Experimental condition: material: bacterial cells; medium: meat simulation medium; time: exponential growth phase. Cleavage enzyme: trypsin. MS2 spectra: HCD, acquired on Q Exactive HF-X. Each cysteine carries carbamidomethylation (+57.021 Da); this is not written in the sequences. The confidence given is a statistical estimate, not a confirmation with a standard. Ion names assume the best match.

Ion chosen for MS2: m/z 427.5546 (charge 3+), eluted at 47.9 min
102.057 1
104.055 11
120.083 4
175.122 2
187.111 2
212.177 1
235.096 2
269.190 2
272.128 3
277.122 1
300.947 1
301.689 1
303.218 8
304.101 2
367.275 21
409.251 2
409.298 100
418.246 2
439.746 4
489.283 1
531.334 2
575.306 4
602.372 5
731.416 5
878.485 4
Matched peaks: 175.122 (y1 +R) | 303.218 (y2 +K) | 418.246 (y3 +D) | 531.334 (y4 +L) | 602.372 (y5 +A) | 301.689 (y5²⁺) | 731.416 (y6 +E) | 878.485 (y7 +F) | 439.746 (y7²⁺) | 489.283 (y8²⁺ +V) | 575.306 (y10²⁺ +GD) | 304.101 (b3 +MGD) | 272.128 (int. GDV) | 102.057 (immonium E) | 104.055 (immonium M) | 120.083 (immonium F)
Suggested sequence: MGDVFEALDKR
How sure: 0.99
Modified residues: none; Molecular formula: C55H89N15O18S; Error: +14.7 ppm; Cleavages seen: 9 of 10; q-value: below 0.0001; Measured neutral mass: 1279.642 Da